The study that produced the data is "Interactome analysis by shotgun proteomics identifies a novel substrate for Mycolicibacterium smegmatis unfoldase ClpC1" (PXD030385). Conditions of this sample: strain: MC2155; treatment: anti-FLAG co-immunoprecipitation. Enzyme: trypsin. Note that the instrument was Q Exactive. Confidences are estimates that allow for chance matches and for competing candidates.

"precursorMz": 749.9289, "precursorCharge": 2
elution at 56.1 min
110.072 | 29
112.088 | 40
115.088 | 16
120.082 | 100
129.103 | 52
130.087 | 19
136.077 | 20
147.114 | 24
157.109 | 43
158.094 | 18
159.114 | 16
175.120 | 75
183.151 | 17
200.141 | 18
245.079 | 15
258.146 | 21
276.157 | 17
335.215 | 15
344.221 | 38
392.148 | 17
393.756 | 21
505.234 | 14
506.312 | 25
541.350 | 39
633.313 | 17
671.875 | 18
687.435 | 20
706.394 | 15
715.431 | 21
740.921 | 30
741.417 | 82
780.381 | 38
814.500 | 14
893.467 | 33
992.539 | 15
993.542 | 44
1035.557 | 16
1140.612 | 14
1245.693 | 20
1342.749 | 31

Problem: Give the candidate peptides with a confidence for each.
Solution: RPPILSEAEFLAR
Assignment confidence: 99%

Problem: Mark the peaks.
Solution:
- 112.088: R-NH3 immonium
- 120.082: F immonium
- 157.109: y1-H2O
- 158.094: y1-NH3
- 175.120: y1
- 506.312: y4
- 671.875: y12^2+
- 706.394: y6
- 740.921: p-H2O^2+
- 741.417: p-NH3^2+
- 993.542: b9
- 1035.557: y9
- 1140.612: b10
- 1245.693: y11
- 1342.749: y12

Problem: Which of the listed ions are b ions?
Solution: b9 and b10.